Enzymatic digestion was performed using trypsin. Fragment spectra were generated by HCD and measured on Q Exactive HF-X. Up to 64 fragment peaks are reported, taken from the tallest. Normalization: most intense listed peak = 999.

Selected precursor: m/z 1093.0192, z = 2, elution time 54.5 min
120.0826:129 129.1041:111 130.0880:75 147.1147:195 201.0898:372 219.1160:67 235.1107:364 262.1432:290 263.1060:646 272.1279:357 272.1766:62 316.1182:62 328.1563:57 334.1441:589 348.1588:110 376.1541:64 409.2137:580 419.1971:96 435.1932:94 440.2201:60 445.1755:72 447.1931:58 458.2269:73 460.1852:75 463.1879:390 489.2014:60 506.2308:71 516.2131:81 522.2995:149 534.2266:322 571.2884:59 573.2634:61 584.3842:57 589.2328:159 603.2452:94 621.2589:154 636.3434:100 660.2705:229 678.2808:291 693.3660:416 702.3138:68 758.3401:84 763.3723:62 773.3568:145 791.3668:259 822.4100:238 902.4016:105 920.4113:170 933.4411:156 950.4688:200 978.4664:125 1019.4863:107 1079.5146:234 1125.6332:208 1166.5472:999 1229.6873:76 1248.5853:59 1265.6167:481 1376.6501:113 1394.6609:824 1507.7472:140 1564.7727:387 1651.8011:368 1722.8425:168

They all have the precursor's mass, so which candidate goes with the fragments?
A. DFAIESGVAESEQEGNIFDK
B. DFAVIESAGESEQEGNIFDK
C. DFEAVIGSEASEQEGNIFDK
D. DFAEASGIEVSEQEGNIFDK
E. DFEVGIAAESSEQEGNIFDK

DFAEASGIEVSEQEGNIFDK, option D.

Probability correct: 99%
Peak labels: 120.08 Imm-F, 129.10 y1-H2O+, 130.09 y1-NH3+, 147.11 y1+, 201.09 int AE, 219.12 int FA, 235.11 a2+, 262.14 y2+, 263.11 b2+, 272.13 int AEA, 334.14 b3+, 348.16 int FAE, 409.21 y3+, 419.20 int FAEA, 435.19 a4+, 445.18 b4-H2O+, 463.19 b4+, 506.23 a5+, 516.21 b5-H2O+, 522.30 y4+, 534.23 b5+, 603.25 b6-H2O+, 621.26 b6+, 636.34 y5+, 660.27 b7-H2O+, 678.28 b7+, 693.37 y6+, 763.37 a8+, 773.36 b8-H2O+, 791.37 b8+, 822.41 y7+, 902.40 b9-H2O+, 920.41 b9+, 933.44 y8-NH3+, 950.47 y8+, 1019.49 b10+, 1079.51 y9+, 1166.55 y10+, 1248.59 y11-NH3+, 1265.62 y11+, 1376.65 y12-H2O+, 1394.66 y12+, 1507.75 y13+, 1564.77 y14+, 1651.80 y15+, 1722.84 y16+